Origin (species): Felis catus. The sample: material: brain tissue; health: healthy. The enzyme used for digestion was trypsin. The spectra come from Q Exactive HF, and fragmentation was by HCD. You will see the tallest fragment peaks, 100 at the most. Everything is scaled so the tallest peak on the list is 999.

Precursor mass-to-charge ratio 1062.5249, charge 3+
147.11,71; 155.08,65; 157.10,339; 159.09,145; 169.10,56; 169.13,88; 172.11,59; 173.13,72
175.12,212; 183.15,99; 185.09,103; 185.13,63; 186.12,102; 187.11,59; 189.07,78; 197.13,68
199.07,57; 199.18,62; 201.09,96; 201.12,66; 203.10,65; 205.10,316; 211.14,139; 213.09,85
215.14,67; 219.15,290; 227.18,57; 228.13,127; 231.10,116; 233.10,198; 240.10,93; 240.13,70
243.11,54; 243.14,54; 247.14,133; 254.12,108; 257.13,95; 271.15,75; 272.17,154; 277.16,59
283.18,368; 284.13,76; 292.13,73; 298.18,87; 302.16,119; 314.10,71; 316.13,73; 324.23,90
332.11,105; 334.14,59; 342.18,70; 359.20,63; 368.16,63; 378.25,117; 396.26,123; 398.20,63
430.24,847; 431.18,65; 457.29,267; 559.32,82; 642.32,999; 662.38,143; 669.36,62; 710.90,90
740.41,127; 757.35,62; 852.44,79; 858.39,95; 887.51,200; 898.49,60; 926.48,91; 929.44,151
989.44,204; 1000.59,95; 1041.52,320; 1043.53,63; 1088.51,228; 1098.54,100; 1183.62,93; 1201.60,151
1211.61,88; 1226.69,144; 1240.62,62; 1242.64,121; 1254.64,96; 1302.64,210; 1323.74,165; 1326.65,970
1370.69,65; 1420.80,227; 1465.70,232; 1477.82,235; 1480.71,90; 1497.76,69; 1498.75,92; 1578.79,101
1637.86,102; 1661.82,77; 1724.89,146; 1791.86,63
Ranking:
  FVDTDIWNQYLEYQQSLINENDGKPR: strong, 90%
Modifications: none
Chemical formula: C142H209N37O47
Error: +13.4 ppm
Matched intensity: 12%
Protein: Sugar phosphate phosphatase (ARMT1, A0ABI7Y3S6)
Residues: 83-108
Species: Felis catus
Residues whose order the peaks leave open: F1-V2, D3-E12, S16-I18, N19-D22, G23-K24
Identified fragments: {"159.09": "immonium W", "175.12": "y_1", "219.15": "a_2", "247.14": "b_2", "272.17": "y_2", "457.29": "y_4", "929.44": "y_8", "1242.64": "y_11", "1370.69": "y_12", "1498.75": "y_13", "1661.82": "y_14"}
Probable second peptide in the scan: NRPTSIAWDGLDPGKLYTLVMTDPDAPSR (3+, m/z 1062.86): b_2 271.15, y_3 359.20, y_4 430.24, y_6 642.32, b_7 740.41, y_7 757.35, y_8 858.39, b_8 926.48, y_9 989.44, b_9 1041.52, y_10 1088.51, b_10 1098.54, b_11 1211.61, b_12 1326.65, y_13 1465.70, b_14 1480.71, y_14 1578.79